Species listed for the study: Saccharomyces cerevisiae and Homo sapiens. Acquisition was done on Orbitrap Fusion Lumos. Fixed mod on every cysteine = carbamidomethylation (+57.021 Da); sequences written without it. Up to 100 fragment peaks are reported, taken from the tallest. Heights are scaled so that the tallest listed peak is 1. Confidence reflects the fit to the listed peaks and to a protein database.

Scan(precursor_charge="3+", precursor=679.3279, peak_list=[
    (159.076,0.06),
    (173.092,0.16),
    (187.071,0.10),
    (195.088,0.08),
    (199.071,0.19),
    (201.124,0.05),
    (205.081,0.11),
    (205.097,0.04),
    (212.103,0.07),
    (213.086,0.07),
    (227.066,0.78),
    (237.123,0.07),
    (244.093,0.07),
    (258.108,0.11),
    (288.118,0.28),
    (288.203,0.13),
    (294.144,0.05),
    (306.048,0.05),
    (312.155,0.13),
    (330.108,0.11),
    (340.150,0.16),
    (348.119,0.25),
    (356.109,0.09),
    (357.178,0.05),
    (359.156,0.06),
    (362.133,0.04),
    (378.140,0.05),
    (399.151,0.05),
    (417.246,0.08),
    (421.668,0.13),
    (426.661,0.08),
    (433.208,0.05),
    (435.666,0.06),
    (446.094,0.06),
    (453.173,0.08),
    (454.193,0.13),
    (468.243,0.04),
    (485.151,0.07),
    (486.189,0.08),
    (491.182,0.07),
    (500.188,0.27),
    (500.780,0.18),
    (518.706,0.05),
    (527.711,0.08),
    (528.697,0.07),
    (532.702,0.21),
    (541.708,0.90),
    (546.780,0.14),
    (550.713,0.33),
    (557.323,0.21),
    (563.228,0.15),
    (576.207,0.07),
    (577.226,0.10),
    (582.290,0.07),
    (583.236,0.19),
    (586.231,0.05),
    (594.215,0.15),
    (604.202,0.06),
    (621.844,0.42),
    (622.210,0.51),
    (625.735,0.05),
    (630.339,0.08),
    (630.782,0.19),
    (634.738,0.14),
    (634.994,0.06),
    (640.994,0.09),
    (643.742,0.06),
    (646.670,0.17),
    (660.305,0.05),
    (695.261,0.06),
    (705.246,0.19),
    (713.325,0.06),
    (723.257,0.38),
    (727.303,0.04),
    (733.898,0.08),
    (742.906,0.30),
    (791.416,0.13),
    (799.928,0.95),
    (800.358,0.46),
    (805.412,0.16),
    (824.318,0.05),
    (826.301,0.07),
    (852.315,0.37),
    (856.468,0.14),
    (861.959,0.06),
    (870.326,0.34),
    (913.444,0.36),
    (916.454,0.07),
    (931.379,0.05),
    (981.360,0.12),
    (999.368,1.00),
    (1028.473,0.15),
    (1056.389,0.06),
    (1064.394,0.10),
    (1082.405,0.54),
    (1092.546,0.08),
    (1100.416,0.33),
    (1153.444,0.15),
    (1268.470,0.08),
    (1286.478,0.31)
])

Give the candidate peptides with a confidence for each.
[+42.0106]-S[+79.9663]DINEIEIPSRKDEIR, 99%

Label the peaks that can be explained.
b2-H3PO4 227.066
y2 288.203
b3-H3PO4 340.150
internal INE 357.178
y3 417.246
b4-H3PO4 454.193
y8 2+ 500.780
y9 2+ 557.323
b5-H3PO4 583.236
y10 2+ 621.844
prec-H3PO4 3+ 646.670
y12-H2O 2+ 733.898
y12 2+ 742.906
y13-NH3 2+ 791.416
y13 2+ 799.928
y14 2+ 856.468

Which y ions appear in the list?
y2, y3, y8, y9, y10, y12, y13 and y14.

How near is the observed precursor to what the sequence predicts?
The theoretical m/z is 679.3280, which gives an error of -0.2 ppm.

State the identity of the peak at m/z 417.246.
The peak at m/z 417.246 comes from y3, that is, the last 3 residues (EIR), charge 1+.